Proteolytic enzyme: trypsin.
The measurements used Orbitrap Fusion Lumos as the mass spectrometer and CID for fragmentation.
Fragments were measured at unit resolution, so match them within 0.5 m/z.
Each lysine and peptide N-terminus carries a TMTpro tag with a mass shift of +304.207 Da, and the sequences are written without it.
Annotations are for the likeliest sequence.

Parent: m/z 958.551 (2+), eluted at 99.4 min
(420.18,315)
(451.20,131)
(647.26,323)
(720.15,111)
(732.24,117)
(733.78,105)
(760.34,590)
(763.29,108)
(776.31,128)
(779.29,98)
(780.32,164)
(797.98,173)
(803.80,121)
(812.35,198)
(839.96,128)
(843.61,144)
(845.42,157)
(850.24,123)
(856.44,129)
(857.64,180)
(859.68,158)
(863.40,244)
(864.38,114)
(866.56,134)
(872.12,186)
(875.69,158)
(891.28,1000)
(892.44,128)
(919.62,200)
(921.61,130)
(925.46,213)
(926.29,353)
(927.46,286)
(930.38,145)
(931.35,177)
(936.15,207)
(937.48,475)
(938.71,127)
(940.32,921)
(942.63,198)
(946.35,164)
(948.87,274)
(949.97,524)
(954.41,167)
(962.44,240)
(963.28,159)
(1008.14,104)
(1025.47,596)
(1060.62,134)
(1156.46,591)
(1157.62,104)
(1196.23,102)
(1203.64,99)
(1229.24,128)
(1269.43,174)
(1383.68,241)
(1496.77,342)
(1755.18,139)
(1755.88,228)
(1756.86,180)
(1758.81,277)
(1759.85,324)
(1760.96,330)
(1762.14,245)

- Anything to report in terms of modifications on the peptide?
  No, none to report.

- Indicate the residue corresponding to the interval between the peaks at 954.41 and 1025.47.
  For a gap of 71.06, the match is alanine (A), with residue mass 71.04.

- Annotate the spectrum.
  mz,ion
420.18,b1
647.26,b3
760.34,b4
863.40,a5
891.28,b5
892.44,b5 isotope
937.48,y9-NH3
954.41,y9
962.44,b6
963.28,b6 isotope
1025.47,y10
1156.46,y11
1157.62,y11 isotope
1383.68,y13
1496.77,y14

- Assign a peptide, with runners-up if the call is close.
    DLNLMAPGLTIQAVR - near certain

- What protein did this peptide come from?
  Erlin-1 (ERLIN1, O75477), residues 157 to 171.

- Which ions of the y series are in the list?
  y9, y10, y11, y13 and y14.

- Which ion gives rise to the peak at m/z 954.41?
  mz=954.41; ion=y9; description=the last 9 residues (PGLTIQAVR), charge 1+

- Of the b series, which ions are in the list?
  b1, b3, b4, b5 and b6.